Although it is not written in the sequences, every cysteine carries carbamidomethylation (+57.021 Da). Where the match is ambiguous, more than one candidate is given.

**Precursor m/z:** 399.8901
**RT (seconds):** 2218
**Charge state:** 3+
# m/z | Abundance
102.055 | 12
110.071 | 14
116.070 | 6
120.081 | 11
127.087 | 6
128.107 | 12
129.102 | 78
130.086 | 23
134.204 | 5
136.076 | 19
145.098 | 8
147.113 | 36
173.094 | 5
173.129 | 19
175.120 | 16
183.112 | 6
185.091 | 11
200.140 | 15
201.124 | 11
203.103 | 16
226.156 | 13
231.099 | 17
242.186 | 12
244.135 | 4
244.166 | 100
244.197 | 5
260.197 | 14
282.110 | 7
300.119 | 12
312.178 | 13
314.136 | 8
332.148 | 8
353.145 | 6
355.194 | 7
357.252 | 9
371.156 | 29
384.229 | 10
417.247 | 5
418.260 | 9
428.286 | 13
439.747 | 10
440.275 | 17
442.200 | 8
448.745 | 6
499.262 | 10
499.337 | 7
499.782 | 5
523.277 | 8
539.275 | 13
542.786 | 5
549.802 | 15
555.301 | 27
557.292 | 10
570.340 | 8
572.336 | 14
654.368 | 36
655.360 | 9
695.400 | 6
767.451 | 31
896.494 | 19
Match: VTTELVDKHR
Conf.: 99%
Molecular formula: C51H88N16O17 | Calculated monoisotopic mass: 1196.6513 Da | Error: -2.4 ppm | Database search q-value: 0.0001 | From protein: rRNA methyltransferase 1, mitochondrial (MRM1, P25270) | Protein positions: 166-175 | Precursor neutral mass: 1196.648 Da | Order taken from the database: none
Peak assignments: imm E (102.06), imm H (110.07), a2 (173.13), y1 (175.12), b2-18 (183.11), b2 (201.12), y2 (312.18), int TTE-18 (314.14), int TTE (332.15), y6(2+) (384.23), y7-18(2+) (439.75), y3 (440.28), y7(2+) (448.75), y9(2+) (549.80), y4 (555.30), y5 (654.37), y6 (767.45), y7 (896.49)

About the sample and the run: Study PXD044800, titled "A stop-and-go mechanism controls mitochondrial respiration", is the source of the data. The sample derives from Saccharomyces cerevisiae. Mitochondria solubilised in digitonin for blue-native PAGE slices, or in Laemmli buffer for SDS-PAGE sections; in-gel tryptic digestion; nano-LC C18 reversed phase; Orbitrap Exploris 480, positive mode, data-dependent HCD MS/MS, label-free. The protease used was trypsin. Measured on Orbitrap Exploris 480.